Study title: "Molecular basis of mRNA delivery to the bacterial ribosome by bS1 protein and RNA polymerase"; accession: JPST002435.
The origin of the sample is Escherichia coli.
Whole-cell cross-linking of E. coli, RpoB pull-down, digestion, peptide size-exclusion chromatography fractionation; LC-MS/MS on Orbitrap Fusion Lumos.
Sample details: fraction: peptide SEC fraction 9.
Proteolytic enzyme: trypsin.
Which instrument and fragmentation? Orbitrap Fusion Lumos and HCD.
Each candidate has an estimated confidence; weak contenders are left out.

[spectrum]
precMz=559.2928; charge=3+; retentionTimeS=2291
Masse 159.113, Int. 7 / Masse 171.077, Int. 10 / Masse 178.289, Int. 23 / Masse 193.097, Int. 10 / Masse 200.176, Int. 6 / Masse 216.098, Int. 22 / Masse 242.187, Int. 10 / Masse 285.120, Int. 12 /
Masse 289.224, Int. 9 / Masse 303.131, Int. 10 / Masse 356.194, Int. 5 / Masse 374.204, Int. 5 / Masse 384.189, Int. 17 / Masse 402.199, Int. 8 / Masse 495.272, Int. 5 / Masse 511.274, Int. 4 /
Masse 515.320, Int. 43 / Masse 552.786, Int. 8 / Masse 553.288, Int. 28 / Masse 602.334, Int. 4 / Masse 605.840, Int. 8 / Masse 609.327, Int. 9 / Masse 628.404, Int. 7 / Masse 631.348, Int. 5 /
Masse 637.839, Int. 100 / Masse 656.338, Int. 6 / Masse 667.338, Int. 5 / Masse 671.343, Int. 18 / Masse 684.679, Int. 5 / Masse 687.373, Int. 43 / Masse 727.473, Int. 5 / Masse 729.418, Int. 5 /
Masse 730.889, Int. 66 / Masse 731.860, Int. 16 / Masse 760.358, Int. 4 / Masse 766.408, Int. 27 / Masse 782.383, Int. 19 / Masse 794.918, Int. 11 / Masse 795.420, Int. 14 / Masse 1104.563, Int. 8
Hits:
1) SGASVGIDDM[Oxidation]VIPEK[Methyl]K, low
2) SGASVGIDDM[Oxidation]VIPE[Methyl]KK, very low
3) SGASVGIDDM[Oxidation]VIPEKK[Methyl], very low
Localization is not certain.
Taxon: Escherichia coli
Precursor neutral mass: 1674.857 Da
Peak identities (first sequence):
289.224,y_2
515.320,y_4
628.404,y_5
727.473,y_6
495.272,y_8^2
1104.563,y_9
552.786,y_9^2
609.327,y_10^2
637.839,y_11^2
687.373,y_12^2
730.889,y_13^2
766.408,y_14^2
511.274,y_14^3
794.918,y_15^2
216.098,b_3
303.131,b_4
402.199,b_5
605.840,y_11-64^2
285.120,b_4-18
384.189,b_5-18
374.204,a_5
553.288,parent-18^3
795.420,y_15^2 isotope